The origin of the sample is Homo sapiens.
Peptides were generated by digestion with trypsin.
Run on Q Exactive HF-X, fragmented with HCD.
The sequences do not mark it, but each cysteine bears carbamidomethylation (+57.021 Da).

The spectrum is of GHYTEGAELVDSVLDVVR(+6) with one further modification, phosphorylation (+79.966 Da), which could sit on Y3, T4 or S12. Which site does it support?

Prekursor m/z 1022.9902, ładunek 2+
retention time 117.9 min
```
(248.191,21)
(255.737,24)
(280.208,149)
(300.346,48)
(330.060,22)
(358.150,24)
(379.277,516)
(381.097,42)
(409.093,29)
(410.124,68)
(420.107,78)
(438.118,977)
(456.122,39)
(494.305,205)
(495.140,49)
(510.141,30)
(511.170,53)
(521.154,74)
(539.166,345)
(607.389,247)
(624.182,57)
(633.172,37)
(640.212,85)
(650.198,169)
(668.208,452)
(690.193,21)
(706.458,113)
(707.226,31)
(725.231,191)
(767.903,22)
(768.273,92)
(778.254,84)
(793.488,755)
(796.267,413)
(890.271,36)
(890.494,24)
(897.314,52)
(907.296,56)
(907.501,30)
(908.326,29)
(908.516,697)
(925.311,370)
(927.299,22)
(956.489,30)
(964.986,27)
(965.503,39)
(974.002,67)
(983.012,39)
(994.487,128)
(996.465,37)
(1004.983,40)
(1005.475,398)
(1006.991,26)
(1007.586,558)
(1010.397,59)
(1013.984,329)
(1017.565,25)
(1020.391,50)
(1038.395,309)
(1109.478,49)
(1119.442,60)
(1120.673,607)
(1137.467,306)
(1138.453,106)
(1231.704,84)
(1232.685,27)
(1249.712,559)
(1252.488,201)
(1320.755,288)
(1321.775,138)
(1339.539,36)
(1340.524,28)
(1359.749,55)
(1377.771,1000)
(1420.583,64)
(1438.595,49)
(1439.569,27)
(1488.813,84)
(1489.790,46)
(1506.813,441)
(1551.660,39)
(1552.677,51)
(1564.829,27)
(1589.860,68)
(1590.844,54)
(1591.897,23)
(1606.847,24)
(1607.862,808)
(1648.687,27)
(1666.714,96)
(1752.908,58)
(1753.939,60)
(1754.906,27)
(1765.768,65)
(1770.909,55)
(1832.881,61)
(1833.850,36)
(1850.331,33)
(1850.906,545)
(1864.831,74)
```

Result: site Y3, GHY(ph)TEGAELVDSVLDVVR(+6). Looking at b3+ at 438.118 and y15+ at 1607.862, the match is with Y3, not with T4. Putting the modification on Y3 matches b3+ at 438.118, y13+ at 1377.771 and y15+ at 1607.862; putting it on S12 does not.

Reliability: 0.99
Annotation: 1377.77 -> y13+; 438.12 -> b3+; 1607.86 -> y15+; 793.49 -> y7+; 908.52 -> y8+; 1120.67 -> y10+; 1249.71 -> y11+; 1007.59 -> y9+; 1850.91 -> y16+; 379.28 -> y3+; 668.21 -> b5+; 1506.81 -> y14+; 796.27 -> b7+; 925.31 -> b8+; 539.17 -> b4+; 1013.98 -> parent-H2O++; 1038.40 -> b9+; 1137.47 -> b10+; 1320.76 -> y12+; 607.39 -> y5+; 494.31 -> y4+; 1252.49 -> b11+; 725.23 -> b6+; 650.20 -> b5-H2O+; 280.21 -> y2+; 994.49 -> y17++; 706.46 -> y6+; 1666.71 -> b15+; 768.27 -> a7+; 640.21 -> a5+; 778.25 -> b7-H2O+; 1231.70 -> y11-H2O+; 1488.81 -> y14-H2O+; 420.11 -> b3-H2O+; 1864.83 -> b17+; 521.15 -> b4-H2O+; 1589.86 -> y15-H2O+; 410.12 -> a3+; 974.00 -> parent-H3PO4++; 1765.77 -> b16+; 1420.58 -> b13-H2O+; 1832.88 -> y16-H2O+; 1010.40 -> a9+; 907.30 -> b8-H2O+; 1359.75 -> y13-H2O+; 1590.84 -> y15-NH3+; 511.17 -> a4+; 897.31 -> a8+; 1020.39 -> b9-H2O+; 1438.60 -> b13+; 1489.79 -> y14-NH3+; 381.10 -> internal HY(ph); 1833.85 -> y16-NH3+; 707.23 -> b6-H2O+; 1648.69 -> b15-H2O+; 1232.69 -> y11-NH3+